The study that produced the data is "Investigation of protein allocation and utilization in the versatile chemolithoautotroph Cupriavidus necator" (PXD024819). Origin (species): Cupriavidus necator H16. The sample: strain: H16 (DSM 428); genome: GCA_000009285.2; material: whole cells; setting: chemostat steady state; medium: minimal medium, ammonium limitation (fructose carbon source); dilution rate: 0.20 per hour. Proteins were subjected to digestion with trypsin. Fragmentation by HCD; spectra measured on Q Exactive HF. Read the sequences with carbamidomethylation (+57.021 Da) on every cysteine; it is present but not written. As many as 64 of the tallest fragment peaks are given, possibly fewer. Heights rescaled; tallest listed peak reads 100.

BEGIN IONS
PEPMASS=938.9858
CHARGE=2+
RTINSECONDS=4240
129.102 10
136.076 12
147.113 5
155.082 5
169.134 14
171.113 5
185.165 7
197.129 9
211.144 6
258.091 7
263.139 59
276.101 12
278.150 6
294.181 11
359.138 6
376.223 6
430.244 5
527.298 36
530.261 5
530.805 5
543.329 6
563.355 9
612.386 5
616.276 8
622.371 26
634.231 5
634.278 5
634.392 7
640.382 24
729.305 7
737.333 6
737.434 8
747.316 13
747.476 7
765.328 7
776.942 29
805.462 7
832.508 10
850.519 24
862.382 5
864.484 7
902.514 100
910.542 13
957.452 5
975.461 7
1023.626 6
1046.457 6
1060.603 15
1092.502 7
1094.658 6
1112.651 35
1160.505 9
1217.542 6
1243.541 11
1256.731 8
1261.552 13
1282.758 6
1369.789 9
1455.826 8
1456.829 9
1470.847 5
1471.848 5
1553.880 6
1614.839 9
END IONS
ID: MGSMTSGLPLPPGFKLPF
Match confidence: 99%
Runners-up: none found
Modifications: none; Theoretical neutral mass: 1875.9627 Da; Precursor error: -3.0 ppm; Matched intensity: 50%; Protein: Nucleoid-associated protein E6A55_12250 (E6A55_12250, A0AAE6DGS0); Species: Cupriavidus necator; Residues the ladder does not order: M1-S3, G7-L8, P12-K15, P17-F18
Fragment annotation: 263.14 is y2, 376.22 is y3, 805.46 is y7, 902.51 is y8, 1112.65 is y10, 1282.76 is y12, 1369.79 is y13, 1470.85 is y14, 276.10 is b3, 765.33 is b8, 862.38 is b9, 975.46 is b10, 1614.84 is b16, 258.09 is b3-H2O, 634.23 is b7-H2O, 747.32 is b8-H2O, 957.45 is b10-H2O, 737.33 is a8, 430.24 is internal PGFK, 527.30 is internal PPGFK, 543.33 is internal PGFKL, 640.38 is internal PPGFKL, 1471.85 is y14 13C